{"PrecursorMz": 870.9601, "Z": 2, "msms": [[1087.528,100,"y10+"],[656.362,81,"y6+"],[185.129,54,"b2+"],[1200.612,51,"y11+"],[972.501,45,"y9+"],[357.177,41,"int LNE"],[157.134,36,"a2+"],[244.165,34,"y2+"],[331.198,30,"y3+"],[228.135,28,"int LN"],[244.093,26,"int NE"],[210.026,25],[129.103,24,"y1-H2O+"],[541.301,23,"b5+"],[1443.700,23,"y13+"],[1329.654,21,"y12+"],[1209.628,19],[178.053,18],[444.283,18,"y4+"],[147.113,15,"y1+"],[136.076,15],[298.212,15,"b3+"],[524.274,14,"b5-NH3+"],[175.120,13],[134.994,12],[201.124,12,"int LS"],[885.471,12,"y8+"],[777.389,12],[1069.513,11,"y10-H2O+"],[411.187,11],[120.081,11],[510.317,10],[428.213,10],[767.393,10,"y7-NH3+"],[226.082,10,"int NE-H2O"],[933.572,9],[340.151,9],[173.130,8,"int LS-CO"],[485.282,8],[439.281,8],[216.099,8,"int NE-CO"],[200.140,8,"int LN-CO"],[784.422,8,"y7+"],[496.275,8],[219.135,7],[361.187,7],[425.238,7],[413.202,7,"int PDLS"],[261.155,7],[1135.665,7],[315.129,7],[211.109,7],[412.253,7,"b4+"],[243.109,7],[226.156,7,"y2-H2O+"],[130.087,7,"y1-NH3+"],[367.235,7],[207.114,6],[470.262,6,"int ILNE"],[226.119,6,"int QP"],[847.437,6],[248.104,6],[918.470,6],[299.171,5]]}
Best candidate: AILNEIDSTQPDLSPK
Match probability: 0.90
Other possibilities: n/a
Molecular formula: C75H125N19O28
Precursor error: +6.6 ppm
Intensity explained: 73%
Bonds covered: 13 of 15
Protein: tRNA wybutosine-synthesizing protein 3 (TYW3, P53177)
Residues: 13-28
Taxon: Saccharomyces cerevisiae

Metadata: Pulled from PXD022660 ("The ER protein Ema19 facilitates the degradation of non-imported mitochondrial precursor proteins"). The study's record names Chlamydomonas reinhardtii and Saccharomyces cerevisiae. The study asks how the ER membrane protein Ema19 affects the fate of mitochondrial precursor proteins that fail to be imported in yeast. Conditions of this sample: material: cell lysate; medium: full medium with 2% glucose; extract: GFP-Trap co-immunoprecipitation, on-bead tryptic digest. Protein cleavage by trypsin. Instrument used: Q Exactive HF. Charge deconvolution was applied to those fragments whose charge was readable.